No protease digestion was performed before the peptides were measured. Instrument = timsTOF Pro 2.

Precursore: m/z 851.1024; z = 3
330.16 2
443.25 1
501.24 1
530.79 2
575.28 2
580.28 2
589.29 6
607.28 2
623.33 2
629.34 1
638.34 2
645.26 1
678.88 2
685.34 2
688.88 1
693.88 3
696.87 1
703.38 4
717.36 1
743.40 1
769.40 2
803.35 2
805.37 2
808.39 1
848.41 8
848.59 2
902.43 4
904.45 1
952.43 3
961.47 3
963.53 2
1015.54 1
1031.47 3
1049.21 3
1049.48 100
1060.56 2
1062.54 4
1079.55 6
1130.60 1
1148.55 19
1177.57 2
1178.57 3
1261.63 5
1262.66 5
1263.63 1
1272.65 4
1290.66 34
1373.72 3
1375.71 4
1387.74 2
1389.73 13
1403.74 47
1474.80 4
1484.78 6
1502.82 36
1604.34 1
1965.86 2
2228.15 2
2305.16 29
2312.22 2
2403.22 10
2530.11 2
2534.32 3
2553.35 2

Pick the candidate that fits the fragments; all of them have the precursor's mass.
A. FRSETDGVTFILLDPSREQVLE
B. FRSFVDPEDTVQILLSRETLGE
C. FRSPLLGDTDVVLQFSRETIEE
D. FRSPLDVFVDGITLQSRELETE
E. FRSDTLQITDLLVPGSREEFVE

(E)
Per candidate, the matched b and y ions number 0 for A, 2 for B, 0 for C, 1 for D and 15 for E.

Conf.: high
Peaks accounted for: 1049.48 y(9), 1403.74 b(12), 1502.82 b(13), 1290.66 b(11), 2305.16 b(20), 1148.55 y(10), 848.41 b(7), 589.29 b(10)^2, 1079.55 b(19)^2, 1484.78 b(13)-H2O, 1262.66 a(11), 1261.63 y(11), 1062.54 b(9), 1272.65 b(11)-H2O, 1474.80 a(13), 952.43 y(8), 1031.47 y(9)-H2O, 1177.57 b(10), 580.28 b(10)-H2O^2, 607.28 b(5), 330.16 internal-DTL, 743.40 b(13)-NH3^2, 443.25 internal-ITDL, 808.39 y(6)